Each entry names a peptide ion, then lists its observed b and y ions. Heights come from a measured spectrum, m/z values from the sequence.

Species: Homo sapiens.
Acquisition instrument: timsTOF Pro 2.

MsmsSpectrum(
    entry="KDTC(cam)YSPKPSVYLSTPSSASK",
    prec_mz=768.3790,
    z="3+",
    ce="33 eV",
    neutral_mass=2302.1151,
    mz_values=np.array([244.129, 505.208, 576.299, 632.306, 662.343, 668.271, 677.346, 713.837, 755.303, 764.378, 770.379, 774.917, 852.356, 877.463, 980.451, 999.977, 1030.504, 1035.496, 1040.526, 1088.017, 1451.774]),
    intensity_values=np.array([46, 26, 52, 42, 58, 33, 42, 44, 33, 60, 53, 64, 33, 49, 72, 44, 54, 49, 46, 100, 17]),
    label=["b2", "b4", "y6", "b11^2", "y13^2", "b5", "y7", "b12^2", "b6", "y8", "b13^2", "y15^2", "b7", "y9", "b8", "b18^2", "y19^2", "b19^2", "y10", "y20^2", "y14"]
)

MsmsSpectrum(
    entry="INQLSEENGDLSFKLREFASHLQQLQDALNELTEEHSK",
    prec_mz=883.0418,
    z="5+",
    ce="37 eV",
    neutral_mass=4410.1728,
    mz_values=np.array([228.134, 356.193, 365.672, 371.204, 469.277, 486.735, 500.246, 543.757, 556.309, 600.299, 629.289, 730.337, 757.360, 814.394, 843.421, 972.463, 987.500, 1086.506, 1110.548, 1199.590, 1213.570, 1385.654, 1447.670, 1626.797]),
    intensity_values=np.array([80, 57, 13, 33, 49, 61, 40, 53, 67, 80, 44, 100, 57, 27, 46, 59, 78, 47, 56, 32, 5, 40, 35, 21]),
    label=["b2", "b3", "y6^2", "y3", "b4", "y8^2", "y4", "y9^2", "b5", "y10^2", "y5", "y6", "y13^2", "b7", "y7", "y8", "b17^2", "y9", "y19^2", "y10", "b11", "y12", "b13", "y14"]
)

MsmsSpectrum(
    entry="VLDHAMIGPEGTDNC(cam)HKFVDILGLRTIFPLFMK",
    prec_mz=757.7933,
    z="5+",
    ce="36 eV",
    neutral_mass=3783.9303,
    mz_values=np.array([328.187, 425.222, 465.246, 467.744, 536.283, 560.776, 633.376, 635.359, 667.323, 774.970, 780.407, 782.427, 837.429, 955.552, 1061.496, 1225.166, 1336.620]),
    intensity_values=np.array([54, 42, 74, 67, 100, 70, 49, 29, 51, 60, 58, 69, 43, 57, 47, 33, 46]),
    label=["b3", "y3", "b4", "b9^2", "b5", "b11^2", "y10^2", "y5", "b6", "y13^2", "b7", "y6", "b8", "y16^2", "b19^2", "y20^2", "b13"]
)

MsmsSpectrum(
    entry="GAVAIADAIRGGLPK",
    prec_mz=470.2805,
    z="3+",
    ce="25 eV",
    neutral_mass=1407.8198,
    mz_values=np.array([228.134, 244.166, 299.171, 406.261, 471.293, 499.293, 555.835, 591.354, 627.394, 640.888, 740.478, 811.515, 926.542, 938.542, 997.579, 1052.585]),
    intensity_values=np.array([79, 96, 46, 12, 47, 71, 100, 53, 7, 59, 34, 42, 27, 34, 71, 21]),
    label=["b3", "y2", "b4", "y8^2", "y5", "y10^2", "y11^2", "y12^2", "y6", "y13^2", "y7", "y8", "y9", "b10", "y10", "b12"]
)

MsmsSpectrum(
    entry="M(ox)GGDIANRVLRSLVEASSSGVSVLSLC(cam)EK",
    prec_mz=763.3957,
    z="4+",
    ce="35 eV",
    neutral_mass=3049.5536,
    mz_values=np.array([276.155, 436.186, 490.197, 549.270, 636.302, 676.840, 700.377, 712.359, 749.386, 749.912, 814.433, 848.455, 849.951, 893.467, 935.487, 936.983, 980.499, 1009.010, 1034.555, 1058.544, 1091.577, 1102.060, 1151.595, 1178.609, 1251.653, 1265.641]),
    intensity_values=np.array([84, 44, 40, 25, 100, 50, 62, 28, 62, 48, 21, 39, 48, 42, 85, 57, 41, 74, 41, 40, 25, 58, 40, 47, 29, 13]),
    label=["y2", "y3", "b5", "y4", "y5", "y13^2", "b13^2", "y14^2", "y6", "b14^2", "b15^2", "y7", "b16^2", "b17^2", "y8", "b18^2", "b19^2", "b20^2", "y9", "b21^2", "y10", "b22^2", "b23^2", "y11", "b25^2", "y12"]
)

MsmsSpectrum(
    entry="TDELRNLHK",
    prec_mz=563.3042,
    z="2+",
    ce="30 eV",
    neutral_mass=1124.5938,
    mz_values=np.array([217.082, 284.172, 397.256, 615.310, 667.400, 729.353, 780.484, 842.437, 909.526, 979.496]),
    intensity_values=np.array([56, 59, 54, 28, 56, 68, 44, 100, 31, 53]),
    label=["b2", "y2", "y3", "b5", "y5", "b6", "y6", "b7", "y7", "b8"]
)

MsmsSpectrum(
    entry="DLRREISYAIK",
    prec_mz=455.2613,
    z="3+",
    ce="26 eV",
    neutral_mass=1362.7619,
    mz_values=np.array([517.275, 552.793, 581.329, 609.336, 694.413, 1033.542]),
    intensity_values=np.array([50, 100, 31, 37, 25, 23]),
    label=["b8^2", "b9^2", "y5", "b10^2", "y6", "b8"]
)

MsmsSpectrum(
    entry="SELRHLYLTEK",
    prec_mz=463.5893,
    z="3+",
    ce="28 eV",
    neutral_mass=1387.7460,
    mz_values=np.array([368.709, 377.203, 383.721, 450.240, 452.250, 486.267, 490.287, 557.306, 586.843, 621.828, 623.326, 651.364, 653.350, 736.410, 899.473, 903.493, 1012.557]),
    intensity_values=np.array([45, 81, 44, 90, 40, 94, 44, 12, 43, 40, 100, 33, 39, 28, 19, 46, 4]),
    label=["b6^2", "y3", "y6^2", "b7^2", "y7^2", "b4", "y4", "b9^2", "y9^2", "b10^2", "b5", "y10^2", "y5", "b6", "b7", "y7", "b8"]
)

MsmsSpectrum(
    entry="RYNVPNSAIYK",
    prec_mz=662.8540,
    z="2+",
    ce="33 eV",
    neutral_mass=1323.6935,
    mz_values=np.array([310.176, 533.283, 792.425, 831.411, 902.448, 1015.532, 1178.595]),
    intensity_values=np.array([89, 46, 100, 74, 43, 28, 29]),
    label=["y2", "b4", "y7", "b7", "b8", "b9", "b10"]
)

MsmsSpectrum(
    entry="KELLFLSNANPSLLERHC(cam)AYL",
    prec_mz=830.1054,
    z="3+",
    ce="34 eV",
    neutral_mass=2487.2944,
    mz_values=np.array([366.202, 484.313, 526.233, 587.805, 631.381, 744.465, 819.393, 829.409, 831.497, 835.462, 872.925, 929.467, 948.436, 982.042, 1003.002, 1016.578, 1059.544, 1061.520, 1062.057, 1097.576, 1116.086, 1130.620, 1180.607, 1358.688]),
    intensity_values=np.array([62, 93, 77, 79, 74, 79, 100, 88, 47, 44, 60, 91, 48, 88, 70, 33, 58, 50, 64, 96, 42, 58, 44, 36]),
    label=["y3", "b4", "y4", "y9^2", "b5", "b6", "y6", "y14^2", "b7", "b15^2", "y15^2", "y16^2", "y7", "b17^2", "y17^2", "b9", "y18^2", "y8", "b18^2", "b19^2", "y19^2", "b10", "y20^2", "y11"]
)